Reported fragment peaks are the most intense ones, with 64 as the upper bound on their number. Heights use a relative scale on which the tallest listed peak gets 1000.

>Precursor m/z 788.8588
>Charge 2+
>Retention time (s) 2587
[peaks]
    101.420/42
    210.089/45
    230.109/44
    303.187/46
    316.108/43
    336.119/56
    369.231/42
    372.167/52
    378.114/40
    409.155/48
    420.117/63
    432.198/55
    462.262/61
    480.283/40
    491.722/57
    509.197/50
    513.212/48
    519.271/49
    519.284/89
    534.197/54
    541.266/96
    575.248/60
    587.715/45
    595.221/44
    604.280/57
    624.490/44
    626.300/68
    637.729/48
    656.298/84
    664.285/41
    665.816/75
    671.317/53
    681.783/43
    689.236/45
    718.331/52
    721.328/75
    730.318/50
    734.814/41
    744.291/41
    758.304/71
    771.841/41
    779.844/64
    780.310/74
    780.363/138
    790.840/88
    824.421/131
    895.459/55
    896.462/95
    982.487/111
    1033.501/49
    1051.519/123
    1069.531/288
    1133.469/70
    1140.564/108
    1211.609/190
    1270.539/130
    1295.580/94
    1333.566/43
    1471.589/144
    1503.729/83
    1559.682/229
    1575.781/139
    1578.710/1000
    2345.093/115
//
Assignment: SMM[Oxidation]AASSASFAGSLSR, probability 75%; or SM[Oxidation]MAASSASFAGSLSR, probability 25%
The peaks do not settle the modification site.
Measured neutral mass: 1575.703 Da
Fragment annotation, assuming the first: y4 (462.26), y5 (519.28), b6 (595.22), y14-17^2+ (671.32), p-18^2+ (779.84), y8 (824.42), y9 (895.46), y10 (982.49), y11-18 (1051.52), y11 (1069.53), y12 (1140.56), y13 (1211.61)

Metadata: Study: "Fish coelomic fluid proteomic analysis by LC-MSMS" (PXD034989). The proteins were cleaved with trypsin. Analysis was carried out on timsTOF Pro.